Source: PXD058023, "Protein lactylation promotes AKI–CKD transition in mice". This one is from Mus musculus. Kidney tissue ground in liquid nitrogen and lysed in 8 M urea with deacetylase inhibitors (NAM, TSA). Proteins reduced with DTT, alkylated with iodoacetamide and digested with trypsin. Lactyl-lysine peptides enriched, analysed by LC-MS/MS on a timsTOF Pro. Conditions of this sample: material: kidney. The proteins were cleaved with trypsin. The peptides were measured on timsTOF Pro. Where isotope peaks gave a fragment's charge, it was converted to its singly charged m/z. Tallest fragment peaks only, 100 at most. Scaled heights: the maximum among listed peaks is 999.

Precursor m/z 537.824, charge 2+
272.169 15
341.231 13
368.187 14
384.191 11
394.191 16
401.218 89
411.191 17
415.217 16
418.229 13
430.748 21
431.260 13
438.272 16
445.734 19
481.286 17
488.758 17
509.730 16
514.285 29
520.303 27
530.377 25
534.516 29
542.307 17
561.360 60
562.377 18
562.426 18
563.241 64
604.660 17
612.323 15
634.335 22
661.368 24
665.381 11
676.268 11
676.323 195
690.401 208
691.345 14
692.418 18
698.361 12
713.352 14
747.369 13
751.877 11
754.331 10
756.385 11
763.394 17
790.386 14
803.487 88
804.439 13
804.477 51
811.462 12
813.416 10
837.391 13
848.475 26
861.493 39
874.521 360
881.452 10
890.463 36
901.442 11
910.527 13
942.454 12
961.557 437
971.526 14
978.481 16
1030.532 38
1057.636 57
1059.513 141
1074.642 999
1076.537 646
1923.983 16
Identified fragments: 561.360 [y4] | 690.401 [y5 +E] | 803.487 [y6 +L] | 874.521 [y7 +A] | 961.557 [y8 +S] | 481.286 [y8 2+] | 514.285 [b5] | 811.462 [b7-H2O] | 910.527 [b8-H2O] | 1074.642 [precursor]
Leading candidate: ISALEK(+86.04)TVK
Estimated probability: 65%
Lower-ranked matches: ISALEKTVK(+86.04) (20%)
The doubt is over which residue is modified.
Protein match: Golgb1 protein (Golgb1, B2RWW2); Position in protein: 2023-2031; Protein's organism: Mus musculus